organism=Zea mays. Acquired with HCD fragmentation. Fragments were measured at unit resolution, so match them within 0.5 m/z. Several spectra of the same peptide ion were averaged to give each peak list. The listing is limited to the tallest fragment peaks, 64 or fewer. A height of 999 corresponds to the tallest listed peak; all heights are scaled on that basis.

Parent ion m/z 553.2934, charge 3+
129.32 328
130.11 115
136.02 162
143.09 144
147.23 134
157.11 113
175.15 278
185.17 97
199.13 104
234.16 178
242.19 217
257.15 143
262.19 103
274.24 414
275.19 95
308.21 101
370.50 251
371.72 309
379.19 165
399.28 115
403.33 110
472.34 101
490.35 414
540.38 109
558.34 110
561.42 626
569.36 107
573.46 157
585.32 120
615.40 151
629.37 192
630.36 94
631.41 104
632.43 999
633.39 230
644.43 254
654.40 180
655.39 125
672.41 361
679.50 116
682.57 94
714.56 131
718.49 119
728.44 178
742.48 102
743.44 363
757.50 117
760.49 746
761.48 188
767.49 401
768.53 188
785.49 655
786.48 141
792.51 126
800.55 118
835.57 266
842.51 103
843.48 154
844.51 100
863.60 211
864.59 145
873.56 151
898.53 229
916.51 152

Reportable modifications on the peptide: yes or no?
No, there is none to report.

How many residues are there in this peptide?
Peptide length = 15 residues.

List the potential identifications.
1) LGHYNSLIQAASEVR, 0.99

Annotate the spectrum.
175.15 is y(1) | 274.24 is y(2) | 403.33 is y(3) | 490.35 is y(4) | 561.42 is y(5) | 632.43 is y(6) | 760.49 is y(7) | 873.56 is y(8) | 308.21 is b(3) | 585.32 is b(5) | 672.41 is b(6) | 785.49 is b(7) | 898.53 is b(8) | 472.34 is y(4)-H2O | 615.40 is y(6)-NH3 | 654.40 is b(6)-H2O | 767.49 is b(7)-H2O | 540.38 is b(10)-H2O^2+ | 644.43 is a(6) | 742.48 is b(14)^2+ or y(7)-H2O | 136.02 is Y immonium | 633.39 is y(6) 13C | 761.48 is y(7) 13C | 768.53 is b(7)-H2O 13C | 786.48 is b(7) 13C

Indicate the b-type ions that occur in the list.
b3, b5, b6, b7 and b8.

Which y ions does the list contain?
y1, y2, y3, y4, y5, y6, y7 and y8.

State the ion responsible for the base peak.
m/z: 632.43 | Ion: y(6) | Description: the last 6 residues (AASEVR), charge 1+